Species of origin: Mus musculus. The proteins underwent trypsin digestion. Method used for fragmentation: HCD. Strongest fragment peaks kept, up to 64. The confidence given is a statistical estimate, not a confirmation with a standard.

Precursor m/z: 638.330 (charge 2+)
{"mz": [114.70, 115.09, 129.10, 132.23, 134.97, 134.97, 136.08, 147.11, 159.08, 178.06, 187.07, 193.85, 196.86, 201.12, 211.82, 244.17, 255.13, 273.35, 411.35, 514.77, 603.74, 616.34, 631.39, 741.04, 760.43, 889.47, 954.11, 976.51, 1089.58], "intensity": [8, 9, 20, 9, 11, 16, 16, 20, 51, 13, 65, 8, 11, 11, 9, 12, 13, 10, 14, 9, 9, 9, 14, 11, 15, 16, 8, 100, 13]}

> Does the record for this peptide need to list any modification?
No.

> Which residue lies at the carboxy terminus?
The residue is lysine (K).

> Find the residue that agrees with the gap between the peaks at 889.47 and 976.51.
Gap 87.04: serine (S), residue mass 87.03.

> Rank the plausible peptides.
DALSEETRNLK [99%]

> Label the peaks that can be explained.
y8 (976.51); b2 (187.07); a2 (159.08); y1 (147.11); y1-H2O (129.10); y7 (889.47); y6 (760.43); y5 (631.39); y9 (1089.58); LS internal (201.12)

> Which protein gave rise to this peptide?
Golgb1 protein (Golgb1, B2RWW2), residues 1738 to 1748.

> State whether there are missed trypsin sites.
n = 1; after R8.